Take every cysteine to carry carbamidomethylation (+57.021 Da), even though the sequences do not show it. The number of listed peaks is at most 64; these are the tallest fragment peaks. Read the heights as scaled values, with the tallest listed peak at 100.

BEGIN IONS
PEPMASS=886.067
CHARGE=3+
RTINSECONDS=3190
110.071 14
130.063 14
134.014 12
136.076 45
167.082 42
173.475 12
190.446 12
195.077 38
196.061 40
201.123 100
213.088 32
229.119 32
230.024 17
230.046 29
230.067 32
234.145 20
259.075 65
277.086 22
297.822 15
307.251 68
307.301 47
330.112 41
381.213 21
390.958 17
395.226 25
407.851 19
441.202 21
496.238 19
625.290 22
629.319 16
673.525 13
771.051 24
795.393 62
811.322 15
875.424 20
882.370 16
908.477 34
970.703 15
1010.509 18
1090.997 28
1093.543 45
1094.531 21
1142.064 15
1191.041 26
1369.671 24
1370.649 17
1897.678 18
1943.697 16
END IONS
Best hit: EM[Oxidation]AEDDSLNHEYLGQLGLEDFSK
Probability correct: 0.90
Theoretical neutral mass: 2655.1646 Da
Protein: Aspartate aminotransferase (A0A0K8RKI9)
Residues: 57-79
Species: Ixodes ricinus
Peak identities: imm H at 110.071; imm Y at 136.076; b2-CH4SO at 213.088; y2 at 234.145; b2-H2O at 259.075; b2 at 277.086; b3-H2O at 330.112; y3 at 381.213; y4 at 496.238; y5 at 625.290; y7 at 795.393; y15++ at 875.424; y8 at 908.477; y10 at 1093.543

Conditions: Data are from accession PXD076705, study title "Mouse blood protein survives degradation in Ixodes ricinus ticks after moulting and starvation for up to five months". The sample is from Ixodes ricinus. The study asks whether mouse blood proteins taken up by Ixodes ricinus larvae persist through moulting into nymphs and during later starvation, which is relevant to alpha-Gal sensitisation by ticks. Larvae were fed on mice and moulted into nymphs, and pooled nymphs were analysed at 0, 10 and 20 weeks of starvation. Unfed larvae served as the negative control. Sample conditions: material: whole tick protein extract (pooled ticks). Digest: trypsin. The instrument was Q Exactive HF, and the fragmentation method was HCD.